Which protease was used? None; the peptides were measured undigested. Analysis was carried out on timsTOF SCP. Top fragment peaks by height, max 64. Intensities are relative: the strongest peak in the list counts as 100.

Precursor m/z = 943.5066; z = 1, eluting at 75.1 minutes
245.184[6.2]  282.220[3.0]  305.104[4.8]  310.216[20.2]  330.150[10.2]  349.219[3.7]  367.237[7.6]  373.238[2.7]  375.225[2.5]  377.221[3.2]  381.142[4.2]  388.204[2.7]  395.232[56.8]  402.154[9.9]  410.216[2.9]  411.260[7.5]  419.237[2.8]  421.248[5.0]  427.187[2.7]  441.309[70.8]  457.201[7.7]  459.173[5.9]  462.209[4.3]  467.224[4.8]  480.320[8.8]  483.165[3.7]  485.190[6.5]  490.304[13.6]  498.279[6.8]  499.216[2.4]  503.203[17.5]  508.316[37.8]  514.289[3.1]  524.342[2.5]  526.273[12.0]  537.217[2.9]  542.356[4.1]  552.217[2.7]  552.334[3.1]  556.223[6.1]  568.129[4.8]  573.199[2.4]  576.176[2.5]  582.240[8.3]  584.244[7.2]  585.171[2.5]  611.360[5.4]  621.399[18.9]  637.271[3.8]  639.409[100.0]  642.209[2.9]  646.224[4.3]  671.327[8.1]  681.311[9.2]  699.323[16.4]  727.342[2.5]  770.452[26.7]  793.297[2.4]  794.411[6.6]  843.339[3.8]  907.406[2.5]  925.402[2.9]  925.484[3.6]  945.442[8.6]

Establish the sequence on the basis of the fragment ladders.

The neutral mass is 942.499 Da for the 1+ precursor at m/z 943.5066.

Beginning at water plus a proton (19.018), read the y ions from the C-terminus:
y2 245.184: +226.166 = perhaps L/I + L/I
y4 441.309: +196.125 = a gap that could be P + V
y5 542.356: +101.047 = T
y6 639.409: +97.053 = P
y7 770.452: +131.043 = M
What is left from the last y ion to MH+: 173.05 = M with the terminal +42.01

The b-ion series, read from the N-terminus, with a start of 1.007 (one proton):
b(n) 305.104: +304.097 = an unresolved gap
b(n) 402.154: +97.050 = P
b(n) 503.203: +101.049 = T
b(n) 699.323: +196.120 = a gap that could be P + V
Difference between MH+ less water and the last b ion: 226.17 = perhaps L/I + L/I

These singly charged ions give only part of the sequence: [Acetyl]-MMPT{196.120}{226.166}.

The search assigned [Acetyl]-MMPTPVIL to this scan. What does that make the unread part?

PV accounts for the 196.120 gap (calc. 196.121).
IL accounts for the 226.166 gap (calc. 226.168).
Peptide mass: 942.492 Da (calculated).

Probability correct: 99%
Fragment assignments: y2 245.184; b2 305.104; internal PVI 310.216; internal MPT 330.150; internal PTPV 395.232; b3 402.154; internal TPVI 411.260; y4 441.309; b4-H2O 485.190; b4 503.203; internal PTPVI 508.316; y5-H2O 524.342; y5 542.356; b5-H2O 582.240; y6-H2O 621.399; y6 639.409; a6 671.327; b6-H2O 681.311; b6 699.323; y7 770.452; prec-H2O 925.484